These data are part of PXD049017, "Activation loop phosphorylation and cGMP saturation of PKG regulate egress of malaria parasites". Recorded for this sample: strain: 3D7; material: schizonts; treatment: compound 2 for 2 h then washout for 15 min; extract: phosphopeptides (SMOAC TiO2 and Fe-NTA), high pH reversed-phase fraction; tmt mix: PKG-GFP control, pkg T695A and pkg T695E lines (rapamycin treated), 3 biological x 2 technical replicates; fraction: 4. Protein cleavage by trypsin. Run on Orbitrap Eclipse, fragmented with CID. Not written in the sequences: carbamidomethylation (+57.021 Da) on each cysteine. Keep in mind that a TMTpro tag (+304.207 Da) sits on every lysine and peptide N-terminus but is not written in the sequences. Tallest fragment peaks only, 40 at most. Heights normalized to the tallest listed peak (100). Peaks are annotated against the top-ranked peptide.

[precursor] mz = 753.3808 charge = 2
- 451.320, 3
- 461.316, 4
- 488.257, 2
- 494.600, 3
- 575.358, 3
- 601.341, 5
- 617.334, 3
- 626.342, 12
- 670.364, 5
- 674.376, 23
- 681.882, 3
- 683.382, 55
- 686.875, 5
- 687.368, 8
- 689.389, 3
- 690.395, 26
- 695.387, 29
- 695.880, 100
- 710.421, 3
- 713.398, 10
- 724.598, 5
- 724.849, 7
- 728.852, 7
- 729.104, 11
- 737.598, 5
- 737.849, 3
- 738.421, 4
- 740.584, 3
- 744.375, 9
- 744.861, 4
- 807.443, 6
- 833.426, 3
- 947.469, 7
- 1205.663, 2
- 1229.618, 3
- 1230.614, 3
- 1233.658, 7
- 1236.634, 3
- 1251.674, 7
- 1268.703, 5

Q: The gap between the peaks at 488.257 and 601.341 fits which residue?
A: The separation is 113.084, consistent with leucine or isoleucine (L/I) at residue mass 113.084.

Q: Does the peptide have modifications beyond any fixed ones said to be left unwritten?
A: The answer is yes: phosphorylation on S4.

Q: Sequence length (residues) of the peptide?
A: Residues: 9.

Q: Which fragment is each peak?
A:
| m/z | ion |
|---|---|
| 488.257 | y4 |
| 601.341 | y5 +L |
| 461.316 | b1 +R |
| 575.358 | b2 +N |
| 738.421 | b3 +Y |
| 670.364 | y6-H3PO4 |
| 833.426 | y7-H3PO4 |
| 947.469 | y8-H3PO4 |
| 807.443 | b4-H3PO4 |
| 1233.658 | b8-H3PO4 |
| 617.334 | b8-H3PO4(2+) |
| 710.421 | a3 |
| 744.375 | precursor-H2O(2+) |
| 744.861 | precursor-NH3(2+) |

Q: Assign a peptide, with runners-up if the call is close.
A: RNYS(ph)LQGQR, very strong, 99%

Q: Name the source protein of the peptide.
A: Chloroquine resistance marker protein (PF3D7_1343800, C0H5G6), residues 1977 to 1985.

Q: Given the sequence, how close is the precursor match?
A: The computed m/z is 753.3809; the error is therefore -0.1 ppm.

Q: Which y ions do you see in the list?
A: y4 and y5.